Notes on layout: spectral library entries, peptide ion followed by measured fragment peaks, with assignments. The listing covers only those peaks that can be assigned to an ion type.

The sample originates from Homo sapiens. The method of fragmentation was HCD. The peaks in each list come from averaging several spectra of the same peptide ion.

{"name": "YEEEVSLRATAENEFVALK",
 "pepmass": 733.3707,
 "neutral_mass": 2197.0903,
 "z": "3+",
 "mz": [102.055, 120.081, 129.102, 130.086, 136.076, 147.113, 201.123, 229.118, 231.098, 241.082, 259.093, 260.197, 265.118, 293.113, 331.234, 422.156, 430.303, 577.372, 731.407, 774.923, 775.424, 824.458, 824.959, 888.979, 889.479, 944.995, 953.500, 954.001, 1009.516, 1018.021, 1018.522],
 "intensity": [7.1, 13.7, 12.8, 7.7, 100.0, 19.3, 11.8, 4.7, 5.8, 4.8, 8.8, 18.6, 73.0, 40.6, 17.2, 7.0, 5.4, 4.1, 4.5, 15.4, 18.0, 12.2, 15.9, 12.1, 16.9, 6.4, 36.0, 52.7, 5.3, 11.3, 18.5],
 "label": ["E immonium", "F immonium", "y1-H2O", "y1-NH3", "Y immonium", "y1", "internal SL", "internal EV", "internal EE-CO", "internal EE-H2O", "internal EE", "y2", "a2", "b2", "y3", "b3", "y4", "y5", "y13²⁺", "y14²⁺", "y14²⁺ isotope", "y15²⁺", "y15²⁺ isotope", "y16²⁺", "y16²⁺ isotope", "y17-NH3²⁺", "y17²⁺", "y17²⁺ isotope", "y18-NH3²⁺", "y18²⁺", "y18²⁺ isotope"]}
ID confidence: 99%

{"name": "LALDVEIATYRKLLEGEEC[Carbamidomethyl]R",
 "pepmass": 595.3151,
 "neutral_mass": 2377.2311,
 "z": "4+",
 "mz": [157.134, 175.118, 185.128, 187.108, 201.123, 215.102, 215.139, 229.118, 243.135, 300.156, 328.187, 335.150, 344.145, 457.229, 579.975, 650.256, 726.869, 777.387, 779.299, 803.907, 812.909, 869.449, 892.385, 924.970, 933.972, 983.503, 1005.467, 1041.021],
 "intensity": [97.7, 16.7, 64.2, 46.4, 23.5, 20.6, 11.9, 46.3, 7.2, 27.8, 8.6, 29.9, 17.9, 14.2, 9.6, 30.1, 10.7, 38.6, 19.4, 11.5, 100.0, 76.2, 11.5, 11.0, 70.8, 30.9, 8.5, 49.7],
 "label": ["a2", "y1", "b2", "internal DV-CO", "internal LD-CO", "internal DV", "internal EI-CO", "internal LD", "internal EI", "internal ALD", "internal LDV", "y2", "internal DVE", "internal LDVE", "y14³⁺", "y5", "y11²⁺", "y12²⁺", "y6", "y13-H2O²⁺", "y13²⁺", "y14²⁺", "y7", "y15-H2O²⁺", "y15²⁺", "y16²⁺", "y8", "y17²⁺"]}
ID confidence: 99%